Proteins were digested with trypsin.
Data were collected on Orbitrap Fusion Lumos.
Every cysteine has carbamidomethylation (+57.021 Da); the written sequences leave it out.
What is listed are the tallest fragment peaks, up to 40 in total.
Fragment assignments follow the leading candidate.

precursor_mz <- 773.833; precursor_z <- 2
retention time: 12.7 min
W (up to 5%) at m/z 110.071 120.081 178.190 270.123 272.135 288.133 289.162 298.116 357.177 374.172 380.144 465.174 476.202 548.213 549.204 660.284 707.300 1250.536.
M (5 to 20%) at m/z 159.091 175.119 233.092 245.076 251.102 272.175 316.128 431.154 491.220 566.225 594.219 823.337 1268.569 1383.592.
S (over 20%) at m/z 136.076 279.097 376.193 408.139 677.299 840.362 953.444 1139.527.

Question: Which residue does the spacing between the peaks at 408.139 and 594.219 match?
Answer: Measured gap 186.080 versus residue mass 186.079: a match to tryptophan (W).

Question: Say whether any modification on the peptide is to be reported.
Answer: No, none.

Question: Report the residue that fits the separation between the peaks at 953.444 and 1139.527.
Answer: Between the peaks lies a gap of 186.083, matching tryptophan (W), for which the residue mass is 186.079.

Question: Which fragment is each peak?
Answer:
- 175.12: y1
- 289.16: y2
- 376.19: y3
- 491.22: y4
- 677.30: y5
- 840.36: y6
- 953.44: y7
- 1139.53: y8
- 1268.57: y9
- 1383.59: y10
- 279.10: b2
- 408.14: b3
- 594.22: b4
- 707.30: b5
- 272.14: y2-NH3
- 823.34: y6-NH3
- 251.10: a2
- 380.14: a3
- 566.23: a4
- 245.08: internal DE
- 288.13: internal EW-CO
- 298.12: internal EW-H2O
- 316.13: internal EW
- 431.15: internal DEW
- 465.17: internal YWD
- 136.08: immonium Y
- 159.09: immonium W

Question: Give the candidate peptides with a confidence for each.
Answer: YDEWIYWDSNR
Estimated confidence: near certain, 99%

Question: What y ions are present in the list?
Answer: y1, y2, y3, y4, y5, y6, y7, y8, y9 and y10.

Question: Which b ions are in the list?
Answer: b2, b3, b4 and b5.

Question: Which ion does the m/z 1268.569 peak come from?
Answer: The ion y9 gives the peak at m/z 1268.569; it corresponds to the last 9 residues (EWIYWDSNR), charge 1+.